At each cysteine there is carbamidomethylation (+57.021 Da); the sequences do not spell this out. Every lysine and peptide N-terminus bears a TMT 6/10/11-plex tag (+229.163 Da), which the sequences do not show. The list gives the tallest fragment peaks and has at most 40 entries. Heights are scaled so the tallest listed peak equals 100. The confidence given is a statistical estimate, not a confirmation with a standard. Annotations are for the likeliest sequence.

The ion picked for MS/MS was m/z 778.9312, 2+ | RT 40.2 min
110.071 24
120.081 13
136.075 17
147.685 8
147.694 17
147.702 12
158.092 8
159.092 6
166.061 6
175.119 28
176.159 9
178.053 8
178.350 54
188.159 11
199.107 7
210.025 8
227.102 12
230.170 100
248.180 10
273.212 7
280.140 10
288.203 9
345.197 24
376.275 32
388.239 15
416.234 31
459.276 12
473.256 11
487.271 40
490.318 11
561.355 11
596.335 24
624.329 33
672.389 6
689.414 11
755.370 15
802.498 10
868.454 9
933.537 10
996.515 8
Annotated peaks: 376.275 -> y1, 490.318 -> y2, 561.355 -> y3, 689.414 -> y4, 802.498 -> y5, 933.537 -> y6, 345.197 -> b1, 416.234 -> b2, 487.271 -> b3, 624.329 -> b4, 755.370 -> b5, 868.454 -> b6, 996.515 -> b7, 672.389 -> y4-NH3, 388.239 -> a2, 459.276 -> a3, 596.335 -> a4, 280.140 -> int(AAH), 110.071 -> H immonium, 230.170 -> intact tag
ID: DAAHMLQANK
Chance of being right: 99%
Close rivals: none in contention
PTMs: only the fixed ones
Elemental formula: C61[13C]8H115N17[15N]2O19S
Precursor mass error: -4.4 ppm
Cleavages seen: 9 of 9
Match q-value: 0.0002
Measured neutral mass: 1555.848 Da
Residues the ladder does not order: none

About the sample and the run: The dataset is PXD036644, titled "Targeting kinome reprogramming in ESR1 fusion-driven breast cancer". The study's record names Homo sapiens and Mus musculus. Recorded for this sample: material: patient-derived xenograft tumor; clinical group: ER-positive breast cancer; fraction: 05. The sample was digested using trypsin. Precursors were fragmented using HCD; instrument: LTQ Orbitrap.